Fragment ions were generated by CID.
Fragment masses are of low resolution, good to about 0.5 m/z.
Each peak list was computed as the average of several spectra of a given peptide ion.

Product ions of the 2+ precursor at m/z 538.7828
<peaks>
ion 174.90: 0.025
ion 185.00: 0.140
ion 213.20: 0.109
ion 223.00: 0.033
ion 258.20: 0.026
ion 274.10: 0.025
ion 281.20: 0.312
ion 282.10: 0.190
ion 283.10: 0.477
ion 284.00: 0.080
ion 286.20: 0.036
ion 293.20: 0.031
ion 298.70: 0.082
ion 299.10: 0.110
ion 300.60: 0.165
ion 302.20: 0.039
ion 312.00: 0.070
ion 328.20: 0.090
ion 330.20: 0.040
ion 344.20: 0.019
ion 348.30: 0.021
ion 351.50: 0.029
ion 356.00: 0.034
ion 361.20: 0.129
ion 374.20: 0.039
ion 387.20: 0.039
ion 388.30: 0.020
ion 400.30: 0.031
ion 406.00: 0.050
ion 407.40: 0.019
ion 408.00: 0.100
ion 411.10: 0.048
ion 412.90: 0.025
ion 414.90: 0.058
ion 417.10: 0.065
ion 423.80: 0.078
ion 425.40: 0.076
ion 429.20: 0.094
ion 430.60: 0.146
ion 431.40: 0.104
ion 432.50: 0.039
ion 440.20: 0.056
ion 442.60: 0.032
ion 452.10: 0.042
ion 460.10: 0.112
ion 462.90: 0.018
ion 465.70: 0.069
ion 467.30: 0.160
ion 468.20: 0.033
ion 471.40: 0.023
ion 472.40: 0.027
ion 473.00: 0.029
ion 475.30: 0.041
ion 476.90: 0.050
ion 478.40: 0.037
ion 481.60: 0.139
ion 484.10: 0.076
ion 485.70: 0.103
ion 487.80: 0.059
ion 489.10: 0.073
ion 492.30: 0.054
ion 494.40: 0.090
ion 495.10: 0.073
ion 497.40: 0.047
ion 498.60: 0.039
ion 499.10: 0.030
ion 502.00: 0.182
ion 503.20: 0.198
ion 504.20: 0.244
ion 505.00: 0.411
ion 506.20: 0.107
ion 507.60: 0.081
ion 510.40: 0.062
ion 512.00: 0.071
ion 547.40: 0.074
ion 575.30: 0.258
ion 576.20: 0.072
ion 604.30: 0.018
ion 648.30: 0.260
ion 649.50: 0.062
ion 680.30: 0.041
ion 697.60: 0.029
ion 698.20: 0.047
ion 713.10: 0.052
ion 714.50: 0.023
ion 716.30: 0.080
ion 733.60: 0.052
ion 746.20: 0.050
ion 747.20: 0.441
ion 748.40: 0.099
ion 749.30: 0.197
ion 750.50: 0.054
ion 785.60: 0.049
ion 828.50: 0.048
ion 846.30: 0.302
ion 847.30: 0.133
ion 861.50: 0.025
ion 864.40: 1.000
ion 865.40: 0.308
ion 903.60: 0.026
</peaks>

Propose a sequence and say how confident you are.
VIDTTGESVR (confidence 99%)

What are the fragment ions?
361.20	y3
648.30	y6
749.30	y7
864.40	y8
213.20	b2
328.20	b3
429.20	b4
716.30	b7
344.20	y3-NH3
185.00	a2
865.40	y8 iso1